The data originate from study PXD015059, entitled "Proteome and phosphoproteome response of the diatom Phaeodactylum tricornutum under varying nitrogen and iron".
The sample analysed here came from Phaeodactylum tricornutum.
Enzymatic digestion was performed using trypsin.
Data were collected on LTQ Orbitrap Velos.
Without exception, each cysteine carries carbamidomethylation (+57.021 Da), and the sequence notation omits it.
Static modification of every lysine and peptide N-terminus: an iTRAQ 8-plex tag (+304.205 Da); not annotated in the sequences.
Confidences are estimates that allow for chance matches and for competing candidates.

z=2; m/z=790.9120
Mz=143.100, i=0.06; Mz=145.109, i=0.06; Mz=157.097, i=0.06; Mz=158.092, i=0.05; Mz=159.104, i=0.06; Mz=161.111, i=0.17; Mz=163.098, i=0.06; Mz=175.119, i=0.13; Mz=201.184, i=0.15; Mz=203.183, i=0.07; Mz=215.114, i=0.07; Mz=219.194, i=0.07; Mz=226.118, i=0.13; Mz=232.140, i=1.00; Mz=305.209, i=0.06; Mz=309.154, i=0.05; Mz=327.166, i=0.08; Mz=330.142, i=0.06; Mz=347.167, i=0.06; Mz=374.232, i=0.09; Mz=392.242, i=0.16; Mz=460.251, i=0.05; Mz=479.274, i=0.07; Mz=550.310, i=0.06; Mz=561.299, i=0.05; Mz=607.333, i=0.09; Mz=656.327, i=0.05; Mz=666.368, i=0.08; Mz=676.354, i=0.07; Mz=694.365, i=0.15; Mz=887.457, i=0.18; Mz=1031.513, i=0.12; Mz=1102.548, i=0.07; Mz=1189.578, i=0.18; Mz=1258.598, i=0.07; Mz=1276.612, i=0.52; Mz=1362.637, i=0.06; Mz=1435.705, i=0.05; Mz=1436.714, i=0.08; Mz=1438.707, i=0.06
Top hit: SSAGSPQTTLDGR (near certain, 99%)
Chemical formula: C57[13C]7H109N20[15N]O25 | Calculated mass: 1579.8109 Da | Matched intensity: 63% | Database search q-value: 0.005 | From protein: Uncharacterized protein (PHATRDRAFT_44488, B7FUA4) | Precursor neutral mass: 1579.809 Da | Termini: one end was not made by the enzyme
Assigned peaks:
Mz=143.100, i=0.06, ion=none; Mz=145.109, i=0.06, ion=none; Mz=157.097, i=0.06, ion=none; Mz=158.092, i=0.05, ion=y1-NH3; Mz=159.104, i=0.06, ion=none; Mz=161.111, i=0.17, ion=none; Mz=163.098, i=0.06, ion=none; Mz=175.119, i=0.13, ion=y1; Mz=201.184, i=0.15, ion=none; Mz=203.183, i=0.07, ion=none; Mz=215.114, i=0.07, ion=y2-NH3; Mz=219.194, i=0.07, ion=none; Mz=226.118, i=0.13, ion=int PQ; Mz=232.140, i=1.00, ion=y2; Mz=305.209, i=0.06, ion=none; Mz=309.154, i=0.05, ion=int PQT-H2O; Mz=327.166, i=0.08, ion=int PQT; Mz=330.142, i=0.06, ion=y3-NH3; Mz=347.167, i=0.06, ion=y3; Mz=374.232, i=0.09, ion=none; Mz=392.242, i=0.16, ion=b1; Mz=460.251, i=0.05, ion=y4; Mz=479.274, i=0.07, ion=b2; Mz=550.310, i=0.06, ion=b3; Mz=561.299, i=0.05, ion=y5; Mz=607.333, i=0.09, ion=b4; Mz=656.327, i=0.05, ion=int PQTTLD; Mz=666.368, i=0.08, ion=a5; Mz=676.354, i=0.07, ion=b5-H2O; Mz=694.365, i=0.15, ion=b5; Mz=887.457, i=0.18, ion=y8; Mz=1031.513, i=0.12, ion=y10; Mz=1102.548, i=0.07, ion=y11; Mz=1189.578, i=0.18, ion=y12; Mz=1258.598, i=0.07, ion=none; Mz=1276.612, i=0.52, ion=none; Mz=1362.637, i=0.06, ion=none; Mz=1435.705, i=0.05, ion=none; Mz=1436.714, i=0.08, ion=none; Mz=1438.707, i=0.06, ion=none